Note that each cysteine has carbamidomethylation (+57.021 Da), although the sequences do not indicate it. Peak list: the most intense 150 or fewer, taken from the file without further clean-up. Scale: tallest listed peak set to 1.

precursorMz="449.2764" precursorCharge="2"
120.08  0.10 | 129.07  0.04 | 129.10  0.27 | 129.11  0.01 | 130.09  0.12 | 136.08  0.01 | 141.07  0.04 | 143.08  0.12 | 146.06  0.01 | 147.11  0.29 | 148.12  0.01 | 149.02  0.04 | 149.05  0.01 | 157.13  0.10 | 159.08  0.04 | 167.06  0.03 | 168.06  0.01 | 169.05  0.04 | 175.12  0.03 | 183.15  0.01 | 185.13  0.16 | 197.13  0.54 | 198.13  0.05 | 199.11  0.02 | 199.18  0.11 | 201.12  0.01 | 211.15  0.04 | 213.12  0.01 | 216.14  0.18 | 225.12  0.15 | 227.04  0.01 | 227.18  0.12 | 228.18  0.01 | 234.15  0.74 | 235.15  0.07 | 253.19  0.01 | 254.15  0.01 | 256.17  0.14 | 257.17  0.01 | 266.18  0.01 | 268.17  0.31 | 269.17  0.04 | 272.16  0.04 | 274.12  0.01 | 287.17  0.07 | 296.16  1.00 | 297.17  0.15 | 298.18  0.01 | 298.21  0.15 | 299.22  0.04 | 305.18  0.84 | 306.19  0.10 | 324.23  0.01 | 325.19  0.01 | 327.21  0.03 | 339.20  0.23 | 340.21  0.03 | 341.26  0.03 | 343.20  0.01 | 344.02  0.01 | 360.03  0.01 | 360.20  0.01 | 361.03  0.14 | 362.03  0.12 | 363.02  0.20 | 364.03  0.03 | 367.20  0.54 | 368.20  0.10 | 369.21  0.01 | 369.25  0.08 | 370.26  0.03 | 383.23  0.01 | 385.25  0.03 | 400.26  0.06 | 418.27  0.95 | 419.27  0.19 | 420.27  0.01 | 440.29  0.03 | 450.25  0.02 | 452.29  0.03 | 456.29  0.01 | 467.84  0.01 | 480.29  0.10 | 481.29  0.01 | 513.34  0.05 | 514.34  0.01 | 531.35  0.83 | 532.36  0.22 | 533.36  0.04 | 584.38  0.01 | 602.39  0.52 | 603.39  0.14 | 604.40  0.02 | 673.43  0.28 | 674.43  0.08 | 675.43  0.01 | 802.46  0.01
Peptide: [-17.0265]-QLAALLASK
ID confidence: very strong, 99%
Modifications: cyclisation to pyroglutamate on the N-terminus
Elemental formula: C41H72N10O12
Mass error: +5.7 ppm
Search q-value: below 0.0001
Order taken from the database: Q1-L2
Matched peaks: [(296.16, "b3+"), (418.27, "y4+"), (305.18, "y3+"), (531.35, "y5+"), (234.15, "y2+"), (367.20, "b4+"), (197.13, "a2+"), (602.39, "y6+"), (268.17, "a3+"), (147.11, "y1+"), (673.43, "y7+"), (129.10, "y1-H2O+"), (339.20, "a4+"), (532.36, "y5+ 13C"), (419.27, "y4+ 13C"), (216.14, "y2-H2O+"), (185.13, "internal LA"), (225.12, "b2+"), (298.21, "internal ALL"), (297.17, "b3+ 13C"), (603.39, "y6+ 13C"), (256.17, "internal LAA"), (143.08, "internal AA"), (227.18, "internal LL"), (130.09, "y1-NH3+"), (199.18, "internal LL-CO"), (157.13, "internal LA-CO"), (368.20, "b4+ 13C"), (306.19, "y3+ 13C"), (480.29, "b5+"), (674.43, "y7+ 13C"), (369.25, "internal LAAL"), (235.15, "y2+ 13C"), (287.17, "y3-H2O+"), (400.26, "y4-H2O+"), (198.13, "a2+ 13C"), (513.34, "y5-H2O+"), (272.16, "internal LAS"), (159.08, "internal AS"), (299.22, "internal ALL 13C"), (141.07, "internal AS-H2O"), (533.36, "y5+ 13C2"), (269.17, "a3+ 13C"), (340.21, "a4+ 13C"), (452.29, "a5+"), (385.25, "y8-NH3++"), (604.40, "y6+ 13C2"), (254.15, "internal LAS-H2O"), (420.27, "y4+ 13C2"), (148.12, "y1+ 13C"), (266.18, "y5++"), (257.17, "internal LAA 13C"), (369.21, "b4+ 13C2"), (228.18, "internal LL 13C"), (481.29, "b5+ 13C"), (584.38, "y6-H2O+"), (514.34, "y5-H2O+ 13C"), (201.12, "y4-NH3++")]

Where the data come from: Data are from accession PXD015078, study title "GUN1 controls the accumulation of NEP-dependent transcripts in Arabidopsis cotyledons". The sample was obtained from Arabidopsis thaliana. Sample details: strain: Col-0; genotype: wild type; material: seedlings (cotyledons); treatment: lincomycin; time: 6 days after sowing; extract: soluble protein fraction. Proteins were proteolysed with trypsin. The peptides were measured on Q Exactive.